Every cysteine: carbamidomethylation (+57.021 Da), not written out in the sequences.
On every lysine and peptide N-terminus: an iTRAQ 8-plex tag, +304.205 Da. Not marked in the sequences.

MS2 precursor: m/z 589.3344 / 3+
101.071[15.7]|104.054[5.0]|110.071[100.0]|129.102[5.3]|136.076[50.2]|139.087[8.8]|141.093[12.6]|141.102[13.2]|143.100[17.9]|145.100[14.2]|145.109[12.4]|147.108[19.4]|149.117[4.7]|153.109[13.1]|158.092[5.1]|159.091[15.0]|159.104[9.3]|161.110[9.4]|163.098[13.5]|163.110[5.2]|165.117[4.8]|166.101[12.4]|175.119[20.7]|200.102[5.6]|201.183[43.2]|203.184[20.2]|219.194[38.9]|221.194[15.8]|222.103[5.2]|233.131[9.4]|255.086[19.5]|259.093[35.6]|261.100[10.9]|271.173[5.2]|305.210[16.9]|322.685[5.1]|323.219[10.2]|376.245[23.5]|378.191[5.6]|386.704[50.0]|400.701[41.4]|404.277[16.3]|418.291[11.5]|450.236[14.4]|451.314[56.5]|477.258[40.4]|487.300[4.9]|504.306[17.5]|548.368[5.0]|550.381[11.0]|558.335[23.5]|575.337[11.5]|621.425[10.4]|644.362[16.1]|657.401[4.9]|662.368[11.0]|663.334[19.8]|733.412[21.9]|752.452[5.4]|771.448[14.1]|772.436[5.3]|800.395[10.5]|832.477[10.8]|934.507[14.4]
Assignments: 175.119 (y1), 487.300 (y4), 558.335 (y5), 657.401 (y6), 771.448 (y7), 934.507 (y8), 376.245 (b1), 504.306 (b2), 575.337 (b3), 662.368 (b4), 733.412 (b5), 832.477 (b6), 158.092 (y1-NH3), 644.362 (b4-H2O), 101.071 (imm. Q), 136.076 (imm. Y), 305.210 (cleaved tag)
Potential peptides: {"AQASAVYNVAQLAR": "99%"}
Calculated mass: 1764.9789 Da
Mass error: +1.4 ppm
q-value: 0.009
Precursor neutral mass: 1764.981 Da
Stretches of unproven order: Q11-A13

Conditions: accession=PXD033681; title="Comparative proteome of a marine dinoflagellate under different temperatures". Species sampled: Prorocentrum donghaiense. The study asks how temperature changes the proteome of the marine dinoflagellate Prorocentrum donghaiense. Cultures were acclimated semi-continuously at 19, 22, 25 and 28 °C, and two biological replicates per temperature were combined in one iTRAQ 8-plex set that was fractionated before LC-MS/MS. Sample details: material: cells; medium: K medium in filtered seawater (30 psu); itraq mix: 19, 22, 25 and 28 °C, two biological replicates each. The digest was prepared with trypsin. Acquisition: HCD on Q Exactive.